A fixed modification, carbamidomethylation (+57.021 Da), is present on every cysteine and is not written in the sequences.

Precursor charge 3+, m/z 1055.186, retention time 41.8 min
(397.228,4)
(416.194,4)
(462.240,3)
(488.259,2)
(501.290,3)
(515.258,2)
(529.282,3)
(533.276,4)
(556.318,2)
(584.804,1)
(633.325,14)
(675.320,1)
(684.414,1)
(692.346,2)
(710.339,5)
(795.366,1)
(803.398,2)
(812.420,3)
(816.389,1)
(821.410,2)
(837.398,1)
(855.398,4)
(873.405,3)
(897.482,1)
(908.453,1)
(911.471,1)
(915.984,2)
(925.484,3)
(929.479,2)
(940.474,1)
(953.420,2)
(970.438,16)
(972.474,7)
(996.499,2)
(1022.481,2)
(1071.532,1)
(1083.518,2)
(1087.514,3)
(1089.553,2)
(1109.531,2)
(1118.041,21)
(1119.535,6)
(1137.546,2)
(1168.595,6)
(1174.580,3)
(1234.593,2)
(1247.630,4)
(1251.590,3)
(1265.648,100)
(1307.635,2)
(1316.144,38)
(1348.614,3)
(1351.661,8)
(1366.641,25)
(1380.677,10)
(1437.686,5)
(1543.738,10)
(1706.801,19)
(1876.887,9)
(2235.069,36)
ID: FSVQAPGEIPFNGIYYDPPEEEKYVFK
P(correct): 99%
Alternative assignments: none close
Elemental formula: C151H211N31O44; Bond coverage: 13 of 26; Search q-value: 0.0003; Precursor neutral mass: 3162.536 Da; Order not fixed by the main ion series: F1-Q4, P6-E8, P10-N12, G13-I14, Y24-K27
Explained peaks: y10 = 1265.648, y22 2+ = 1316.144, y18 = 2235.069, y18 2+ = 1118.041, y13 = 1706.801, y10 2+ = 633.325, y11 = 1380.677, y12 = 1543.738, y15 = 1876.887, y23 2+ = 1351.661, y9 = 1168.595, int(PPEEEK) = 710.339, y10-H2O = 1247.630, int(PFNG) = 416.194, b5 = 533.276, y19 2+ = 1174.580, y7-NH3 = 925.484, int(PFNGI) = 529.282, b4 = 462.240, b9 = 929.479, y22-NH3 2+ = 1307.635, b5-H2O = 515.258, y18-NH3 2+ = 1109.531, int(PFNGIY) = 692.346, y4 = 556.318, y5 = 684.414, b9-H2O = 911.471, y9 2+ = 584.804, b8 = 816.389, y8 = 1071.532

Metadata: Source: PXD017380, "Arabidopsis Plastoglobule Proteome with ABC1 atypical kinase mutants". The sample originates from Arabidopsis thaliana. Digestion was done with trypsin. Analysis was carried out on Q Exactive.